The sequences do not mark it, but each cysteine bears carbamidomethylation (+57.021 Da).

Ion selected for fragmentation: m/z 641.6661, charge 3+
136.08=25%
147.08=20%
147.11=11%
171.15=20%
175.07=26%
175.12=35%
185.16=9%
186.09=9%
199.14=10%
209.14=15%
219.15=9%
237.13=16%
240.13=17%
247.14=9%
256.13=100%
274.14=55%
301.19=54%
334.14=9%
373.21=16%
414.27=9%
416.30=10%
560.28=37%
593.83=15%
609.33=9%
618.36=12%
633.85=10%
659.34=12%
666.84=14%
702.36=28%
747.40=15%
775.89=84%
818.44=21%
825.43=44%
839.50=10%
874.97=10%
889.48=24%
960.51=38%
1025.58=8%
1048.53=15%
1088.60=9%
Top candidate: SSVVFADEKAAAESDLKR [confident, 99%]
Theoretical neutral mass: 1921.9745 Da; Matched intensity: 70%; Cleavages seen: 14 of 17; Protein: Dedicator of cytokinesis protein 2 (DOCK2, Q92608); Location: 1705-1722; Protein's organism: Homo sapiens; Observed mass: 1921.976 Da; Order not shown by the fragments: S14-D15, L16-K17
Peaks accounted for:
- 175.12: y(1)
- 416.30: y(3)
- 618.36: y(5)
- 747.40: y(6)
- 818.44: y(7)
- 889.48: y(8)
- 960.51: y(9)
- 1088.60: y(10)
- 609.33: y(11)++
- 666.84: y(12)++
- 702.36: y(13)++
- 775.89: y(14)++
- 825.43: y(15)++
- 874.97: y(16)++
- 175.07: b(2)
- 274.14: b(3)
- 373.21: b(4)
- 256.13: b(3)-H2O
- 147.08: a(2)
- 171.15: internal VV-CO
- 199.14: internal VV
- 219.15: internal VF-CO
- 247.14: internal VF
- 334.14: internal FAD

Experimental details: This one is from Homo sapiens. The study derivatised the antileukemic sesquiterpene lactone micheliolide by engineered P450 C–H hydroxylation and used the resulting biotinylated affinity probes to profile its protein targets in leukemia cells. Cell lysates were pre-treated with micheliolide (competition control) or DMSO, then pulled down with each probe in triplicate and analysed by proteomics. Experimental condition: strain: M9-ENL1; material: cell lysate; extract: neutravidin pull-down with biotinylated micheliolide probe. Protease used: trypsin. The instrument in this experiment was Q Exactive Plus; ions were fragmented by HCD.